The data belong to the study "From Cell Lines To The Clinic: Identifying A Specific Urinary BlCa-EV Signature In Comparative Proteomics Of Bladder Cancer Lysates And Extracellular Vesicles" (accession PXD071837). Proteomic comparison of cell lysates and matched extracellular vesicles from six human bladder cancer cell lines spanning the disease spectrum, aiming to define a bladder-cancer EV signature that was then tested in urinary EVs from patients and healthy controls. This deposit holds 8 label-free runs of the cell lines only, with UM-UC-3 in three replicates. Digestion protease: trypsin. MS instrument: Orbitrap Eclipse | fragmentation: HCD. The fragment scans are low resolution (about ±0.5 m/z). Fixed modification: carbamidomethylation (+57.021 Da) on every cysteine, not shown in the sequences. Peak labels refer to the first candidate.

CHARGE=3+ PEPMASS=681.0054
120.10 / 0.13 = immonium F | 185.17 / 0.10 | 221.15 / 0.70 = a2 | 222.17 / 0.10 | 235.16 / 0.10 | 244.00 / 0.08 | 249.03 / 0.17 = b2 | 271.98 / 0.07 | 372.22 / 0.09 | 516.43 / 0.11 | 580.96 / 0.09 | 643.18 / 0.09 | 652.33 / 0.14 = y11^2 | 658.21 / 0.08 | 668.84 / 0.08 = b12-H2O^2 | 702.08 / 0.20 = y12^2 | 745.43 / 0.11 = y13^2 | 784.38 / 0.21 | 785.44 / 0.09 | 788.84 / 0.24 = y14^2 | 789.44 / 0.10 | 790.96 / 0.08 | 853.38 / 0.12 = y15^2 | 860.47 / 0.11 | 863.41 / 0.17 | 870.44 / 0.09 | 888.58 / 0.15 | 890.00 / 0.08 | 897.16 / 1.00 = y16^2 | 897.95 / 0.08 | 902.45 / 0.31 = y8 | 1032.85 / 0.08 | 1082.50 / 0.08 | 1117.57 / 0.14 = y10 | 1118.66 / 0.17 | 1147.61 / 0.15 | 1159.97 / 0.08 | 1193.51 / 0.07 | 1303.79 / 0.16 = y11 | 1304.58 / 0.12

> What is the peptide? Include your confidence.
TFSESSVWSQQSSRPSLK [very high, 99%]